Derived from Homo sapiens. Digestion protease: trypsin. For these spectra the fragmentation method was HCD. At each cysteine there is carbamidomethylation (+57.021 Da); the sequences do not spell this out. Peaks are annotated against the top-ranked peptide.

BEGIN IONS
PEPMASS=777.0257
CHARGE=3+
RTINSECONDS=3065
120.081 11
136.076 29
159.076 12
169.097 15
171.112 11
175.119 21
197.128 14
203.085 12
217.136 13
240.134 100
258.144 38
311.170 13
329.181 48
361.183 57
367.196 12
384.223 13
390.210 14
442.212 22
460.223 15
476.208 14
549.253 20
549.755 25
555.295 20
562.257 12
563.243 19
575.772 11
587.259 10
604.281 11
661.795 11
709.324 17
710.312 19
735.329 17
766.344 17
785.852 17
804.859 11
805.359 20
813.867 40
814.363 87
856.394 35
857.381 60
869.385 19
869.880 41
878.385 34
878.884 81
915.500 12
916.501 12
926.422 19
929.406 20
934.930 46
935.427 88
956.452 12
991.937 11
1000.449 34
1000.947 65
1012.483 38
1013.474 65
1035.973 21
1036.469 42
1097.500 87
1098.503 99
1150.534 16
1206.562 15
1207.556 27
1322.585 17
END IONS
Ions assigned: imm F = 120.081, b2 = 159.076, internal VA = 171.112, y1 = 175.119, internal AM = 203.085, b3-H2O = 240.134, b3 = 258.144, b4-H2O = 311.170, b4 = 329.181, y3 = 361.183, b5-H2O = 442.212, b5 = 460.223, y4 = 476.208, b6-H2O = 555.295, y5 = 563.243, y10++ = 575.772, y11++ = 604.281, y12++ = 661.795, y6 = 710.312, y13++ = 735.329, y14++ = 785.852, y15-H2O++ = 805.359, y15++ = 814.363, y7 = 857.381, y16-H2O++ = 869.880, y16++ = 878.884, y17-H2O++ = 926.422, y17++ = 935.427, y8 = 956.452, y18-H2O++ = 991.937, y18++ = 1000.947, y9 = 1013.474, y19++ = 1036.469, y10 = 1150.534, y11 = 1207.556, y12 = 1322.585
Proposed sequence: GTVAMLEGTFDGHGVFFSN[+0.9840]GER [0.99]
Molecular formula: C102H149N27O34S
Calculated monoisotopic mass: 2328.0481 Da
Intensity explained: 61%
Cleavages seen: 19 of 21
Protein: Cytochrome P450 2S1 (CYP2S1, Q96SQ9)
Position in protein: 102-123
Organism: Homo sapiens
Measured neutral mass: 2328.055 Da
Residues the ladder does not order: G1-T2, G20-E21